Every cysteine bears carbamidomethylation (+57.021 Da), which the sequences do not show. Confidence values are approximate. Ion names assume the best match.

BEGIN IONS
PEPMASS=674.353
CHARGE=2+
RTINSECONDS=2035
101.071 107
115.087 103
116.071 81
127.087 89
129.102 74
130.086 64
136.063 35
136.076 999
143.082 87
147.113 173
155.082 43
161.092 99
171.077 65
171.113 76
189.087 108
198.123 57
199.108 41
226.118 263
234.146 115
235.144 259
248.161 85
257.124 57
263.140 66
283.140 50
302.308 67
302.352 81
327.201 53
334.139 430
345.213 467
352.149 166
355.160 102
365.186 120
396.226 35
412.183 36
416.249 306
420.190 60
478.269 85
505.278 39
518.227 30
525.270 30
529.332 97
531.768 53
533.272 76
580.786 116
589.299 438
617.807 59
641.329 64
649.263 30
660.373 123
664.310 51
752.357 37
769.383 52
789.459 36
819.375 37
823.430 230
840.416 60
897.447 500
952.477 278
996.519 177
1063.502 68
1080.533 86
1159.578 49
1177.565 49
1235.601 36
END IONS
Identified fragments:
147.113  y1 +K
248.161  y2 +T
345.213  y3 +P
416.249  y4 +A
529.332  y5 +I
660.373  y6 +M
823.430  y7 +Y
952.477  y8 +E
1080.533  y9 +Q
589.299  y10(2+) +P
617.807  y11(2+) +G
171.113  b2 +LG
396.226  b4 +PQ
525.270  b5 +E
819.375  b7 +YM
129.102  y1-H2O
130.086  y1-NH3
327.201  y3-H2O
1063.502  y9-NH3
531.768  y9-H2O(2+)
1159.578  y10-H2O
580.786  y10-NH3(2+)
127.087  GP-CO internal
155.082  GP internal
198.123  PQ-CO internal
199.108  PT internal
226.118  PQ internal
283.140  GPQ internal
355.160  PQE internal
412.183  GPQE internal
518.227  PQEY internal
649.263  PQEYM internal
101.071  imm Q
136.076  imm Y
Suggested sequence: LGPQEYMIAPTK (0.99)
Backbone bonds with an ion: 11 of 11; Residues the ladder does not order: none
Probably mixed in: STYVGAQYLMSK/2 at m/z 674.33, with b2 189.087, y2 234.146, b3 352.149, y3 365.186, y4 478.269, y5 641.329, y8 897.447, y9 996.519

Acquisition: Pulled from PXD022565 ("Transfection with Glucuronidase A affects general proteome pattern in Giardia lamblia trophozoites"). The origin of the sample is Giardia duodenalis assemblage B. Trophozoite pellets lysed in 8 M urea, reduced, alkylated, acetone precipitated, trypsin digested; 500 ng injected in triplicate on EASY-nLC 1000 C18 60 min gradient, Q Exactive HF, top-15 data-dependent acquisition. Experimental condition: strain: WBC6; material: trophozoites; genotype: wild type (untransfected); medium: modified TYI-S-33. Protein cleavage by trypsin. Tandem mass spectra were obtained on Q Exactive HF by means of HCD fragmentation.